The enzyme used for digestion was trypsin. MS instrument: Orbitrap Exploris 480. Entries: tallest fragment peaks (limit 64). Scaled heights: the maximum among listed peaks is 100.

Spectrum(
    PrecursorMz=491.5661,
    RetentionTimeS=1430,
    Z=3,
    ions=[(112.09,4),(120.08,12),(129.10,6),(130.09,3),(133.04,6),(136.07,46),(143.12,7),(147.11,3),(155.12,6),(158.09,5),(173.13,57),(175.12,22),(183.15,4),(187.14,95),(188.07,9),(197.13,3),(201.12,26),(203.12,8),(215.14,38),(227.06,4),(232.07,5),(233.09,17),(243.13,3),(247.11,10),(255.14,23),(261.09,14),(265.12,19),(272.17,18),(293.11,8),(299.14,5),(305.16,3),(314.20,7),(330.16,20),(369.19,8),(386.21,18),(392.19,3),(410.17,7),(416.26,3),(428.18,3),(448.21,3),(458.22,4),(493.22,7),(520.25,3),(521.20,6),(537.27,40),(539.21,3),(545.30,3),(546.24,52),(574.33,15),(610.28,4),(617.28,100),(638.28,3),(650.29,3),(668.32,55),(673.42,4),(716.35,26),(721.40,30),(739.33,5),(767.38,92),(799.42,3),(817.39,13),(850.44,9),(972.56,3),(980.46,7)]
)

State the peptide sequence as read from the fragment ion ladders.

The precursor ion (m/z 491.5661, charge 3+) has a neutral mass of 1471.676 Da.

We read the y series from the C-terminus, starting from water plus a proton (19.018):
y1 175.12: +156.10 = R
y2 272.17: +97.05 = P
y3 386.21: +114.04 = N
y4 546.24: +160.03 = C(+57.02)
y5 617.28: +71.04 = A
y6 716.35: +99.07 = V
y7 817.39: +101.04 = T
y8 980.46: +163.07 = Y
Going from the last y ion to the whole peptide (MH+): 492.22 = a gap, left open

b ladder from the N-terminus, baseline proton = 1.007:
b2 201.12: +200.11 = possibly L/I + S, or T + V (order not shown)
b3 330.16: +129.04 = E
b4 493.22: +163.06 = Y

Result: [200.11 Da]EYYTVAC[Carbamidomethyl]NPR, incomplete where a mass is shown.

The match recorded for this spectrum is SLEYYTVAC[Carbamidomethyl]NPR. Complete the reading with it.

200.11: SL, 200.116 by calculation
The peptide's calculated mass is 1471.677 Da.

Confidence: near certain
Ions assigned:
175.12: y1
272.17: y2
386.21: y3
546.24: y4
617.28: y5
716.35: y6
817.39: y7
980.46: y8
201.12: b2
330.16: b3
493.22: b4
158.09: y1-NH3
255.14: y2-NH3
369.19: y3-NH3
638.28: b5-H2O
739.33: b6-H2O
173.13: a2
215.14: int LE-CO
232.07: int AC[Carbamidomethyl]
243.13: int LE
247.11: int YT-H2O
265.12: int YT
293.11: int EY
410.17: int YYT-H2O
428.18: int YYT
112.09: immonium R-NH3
133.04: immonium C(cam)
136.07: immonium Y